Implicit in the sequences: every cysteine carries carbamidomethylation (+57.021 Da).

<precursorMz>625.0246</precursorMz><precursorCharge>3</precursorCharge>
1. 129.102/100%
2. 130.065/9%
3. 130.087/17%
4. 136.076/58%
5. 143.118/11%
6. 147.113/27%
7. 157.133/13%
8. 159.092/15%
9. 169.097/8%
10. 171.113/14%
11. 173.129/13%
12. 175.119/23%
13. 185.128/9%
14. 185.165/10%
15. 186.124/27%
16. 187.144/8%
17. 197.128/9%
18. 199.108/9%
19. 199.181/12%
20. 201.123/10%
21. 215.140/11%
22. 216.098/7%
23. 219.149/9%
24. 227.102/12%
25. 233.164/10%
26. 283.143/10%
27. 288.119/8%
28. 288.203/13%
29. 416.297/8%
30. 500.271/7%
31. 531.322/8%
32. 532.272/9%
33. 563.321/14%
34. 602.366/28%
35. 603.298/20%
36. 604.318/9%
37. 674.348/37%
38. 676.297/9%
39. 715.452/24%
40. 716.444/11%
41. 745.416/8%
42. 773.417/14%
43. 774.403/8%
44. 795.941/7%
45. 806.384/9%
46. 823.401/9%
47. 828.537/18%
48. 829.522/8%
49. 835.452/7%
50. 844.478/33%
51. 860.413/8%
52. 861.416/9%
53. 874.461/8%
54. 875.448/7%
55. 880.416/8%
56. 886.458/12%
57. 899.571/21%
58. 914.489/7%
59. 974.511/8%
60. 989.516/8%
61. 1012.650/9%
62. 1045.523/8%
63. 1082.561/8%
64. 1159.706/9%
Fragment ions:
175.119	y1
288.203	y2
416.297	y3
531.322	y4
602.366	y5
715.452	y6
828.537	y7
899.571	y8
1012.650	y9
1159.706	y10
745.416	y13++
795.941	y14++
844.478	y15++
563.321	y15+++
186.124	b2
861.416	b8
974.511	b9
1045.523	b10
835.452	y15-H2O++
169.097	b2-NH3
676.297	internal PTNSEF
Top hit: GKPTNSEFIALIADKIR
Confidence: near certain
Modifications: none; Molecular formula: C84H141N23O25

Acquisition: Proteins were cut into peptides with trypsin.